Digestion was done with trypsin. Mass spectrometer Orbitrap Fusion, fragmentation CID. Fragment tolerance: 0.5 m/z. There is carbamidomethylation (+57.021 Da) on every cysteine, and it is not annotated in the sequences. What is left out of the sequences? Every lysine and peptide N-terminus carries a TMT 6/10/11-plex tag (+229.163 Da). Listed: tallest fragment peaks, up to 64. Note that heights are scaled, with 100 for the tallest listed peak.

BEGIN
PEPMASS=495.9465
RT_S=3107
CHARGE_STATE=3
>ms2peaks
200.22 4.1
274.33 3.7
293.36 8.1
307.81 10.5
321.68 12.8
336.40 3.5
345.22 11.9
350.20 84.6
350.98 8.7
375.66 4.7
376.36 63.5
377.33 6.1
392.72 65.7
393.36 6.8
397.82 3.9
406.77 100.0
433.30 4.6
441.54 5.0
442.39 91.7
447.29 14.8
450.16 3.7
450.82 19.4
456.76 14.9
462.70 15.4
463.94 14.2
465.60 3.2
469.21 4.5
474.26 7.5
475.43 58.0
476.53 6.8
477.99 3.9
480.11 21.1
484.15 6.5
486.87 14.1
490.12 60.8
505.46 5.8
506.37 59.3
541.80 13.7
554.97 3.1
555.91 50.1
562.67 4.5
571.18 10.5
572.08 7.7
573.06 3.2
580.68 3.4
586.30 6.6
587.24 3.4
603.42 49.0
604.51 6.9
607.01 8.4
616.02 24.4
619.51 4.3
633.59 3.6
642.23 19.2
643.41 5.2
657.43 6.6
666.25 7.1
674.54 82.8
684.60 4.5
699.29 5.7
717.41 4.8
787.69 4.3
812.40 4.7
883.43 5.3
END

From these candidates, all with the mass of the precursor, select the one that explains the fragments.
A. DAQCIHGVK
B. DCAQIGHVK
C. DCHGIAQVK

C
Looking at matched b and y ions, we get 7 for A, 7 for B and 18 for C.

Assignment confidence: 0.99
Interpreted peaks: b3++ at 321.68 | b1 at 345.22 | b4++ at 350.20 | y1 at 376.36 | y1 isotope at 377.33 | b5++ at 406.77 | b6++ at 442.39 | y2 at 475.43 | y2 isotope at 476.53 | parent-H2O+++ at 490.12 | b7++ at 506.37 | b8++ at 555.91 | y8++ at 571.18 | y3 at 603.42 | y3 isotope at 604.51 | b3 at 642.23 | b3 isotope at 643.41 | y4 at 674.54 | b4 at 699.29 | y5 at 787.69 | b5 at 812.40 | b6 at 883.43